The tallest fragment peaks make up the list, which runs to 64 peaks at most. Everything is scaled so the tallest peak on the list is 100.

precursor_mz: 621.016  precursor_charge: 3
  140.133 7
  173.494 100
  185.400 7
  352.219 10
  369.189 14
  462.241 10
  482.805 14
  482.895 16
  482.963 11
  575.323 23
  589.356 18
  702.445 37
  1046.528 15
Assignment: K[Carboxymethyl]FQILNDEIITILDK 0.40 or another sequence or form 0.60
Identified fragments:
- 589.356: y5
- 702.445: y6
- 462.241: b3
- 575.323: b4
- 1046.528: b8

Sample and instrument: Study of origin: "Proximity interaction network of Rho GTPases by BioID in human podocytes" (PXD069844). Species of origin: Homo sapiens. Digested with trypsin. Note that the instrument was Orbitrap Fusion.